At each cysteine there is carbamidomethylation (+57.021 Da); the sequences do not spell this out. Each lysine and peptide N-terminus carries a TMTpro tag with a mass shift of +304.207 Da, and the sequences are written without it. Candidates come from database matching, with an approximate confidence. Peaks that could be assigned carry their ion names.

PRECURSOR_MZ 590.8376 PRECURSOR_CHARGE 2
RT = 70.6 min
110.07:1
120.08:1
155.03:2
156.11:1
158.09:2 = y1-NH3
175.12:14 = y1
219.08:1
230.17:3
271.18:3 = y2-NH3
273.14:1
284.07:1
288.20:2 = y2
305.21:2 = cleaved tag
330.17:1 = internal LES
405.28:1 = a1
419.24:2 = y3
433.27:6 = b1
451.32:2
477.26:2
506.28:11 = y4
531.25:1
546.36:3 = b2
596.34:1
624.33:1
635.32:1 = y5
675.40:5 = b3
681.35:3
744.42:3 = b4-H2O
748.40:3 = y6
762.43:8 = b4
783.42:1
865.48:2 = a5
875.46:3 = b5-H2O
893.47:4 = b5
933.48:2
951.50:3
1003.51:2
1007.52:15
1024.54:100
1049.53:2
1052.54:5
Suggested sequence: QLESMIR, probability 99%
Mass error: +0.0 ppm | Intensity explained: 33% | Bond coverage: 6 of 6 | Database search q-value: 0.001 | Taxon: Mus musculus | Residues whose order the peaks leave open: none

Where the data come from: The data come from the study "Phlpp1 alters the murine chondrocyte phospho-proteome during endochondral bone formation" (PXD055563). Species: Mus musculus. Experimental condition: material: chondrocytes; extract: total protein (unenriched); fraction: 03. Proteins were cut into peptides with trypsin. MS instrument: Orbitrap Fusion Lumos.